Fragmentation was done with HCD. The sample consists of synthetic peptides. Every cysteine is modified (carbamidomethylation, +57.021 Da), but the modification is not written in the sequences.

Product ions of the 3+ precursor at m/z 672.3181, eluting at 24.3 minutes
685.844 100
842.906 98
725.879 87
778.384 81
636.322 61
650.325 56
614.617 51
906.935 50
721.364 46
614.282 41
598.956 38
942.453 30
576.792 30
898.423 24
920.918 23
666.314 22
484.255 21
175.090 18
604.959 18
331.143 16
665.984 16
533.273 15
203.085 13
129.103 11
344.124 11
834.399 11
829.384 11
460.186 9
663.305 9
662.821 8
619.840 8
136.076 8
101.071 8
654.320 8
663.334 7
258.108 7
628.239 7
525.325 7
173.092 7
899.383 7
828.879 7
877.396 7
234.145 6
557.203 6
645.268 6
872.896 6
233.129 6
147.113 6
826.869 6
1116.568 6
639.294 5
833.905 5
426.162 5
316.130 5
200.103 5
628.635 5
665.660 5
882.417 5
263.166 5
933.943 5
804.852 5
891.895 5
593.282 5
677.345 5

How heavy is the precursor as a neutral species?
The calculation (m/z − 1.00728) × 3 returns 2013.932 Da.

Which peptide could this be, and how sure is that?
MAQENAAFSPGQEEPPRR
ID confidence: 0.99

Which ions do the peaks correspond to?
{"immonium Q": 101.07, "a2": 175.09, "AQ internal": 200.10, "b2": 203.09, "QE internal": 258.11, "y4²⁺": 263.17, "b3": 331.14, "b4": 460.19, "y4": 525.33, "y9²⁺": 533.27, "b5-NH3": 557.20, "y10²⁺": 576.79, "y16³⁺": 604.96, "b6-NH3": 628.24, "y17³⁺": 628.64, "b6": 645.27, "y11²⁺": 650.33, "parent-H2O³⁺": 666.31, "y12²⁺": 685.84, "y13²⁺": 721.36, "y14²⁺": 778.38, "y15-H2O²⁺": 833.91, "y15-NH3²⁺": 834.40, "y15²⁺": 842.91, "y16-NH3²⁺": 898.42, "y16²⁺": 906.94, "b17²⁺": 920.92, "y17-NH3²⁺": 933.94, "y17²⁺": 942.45}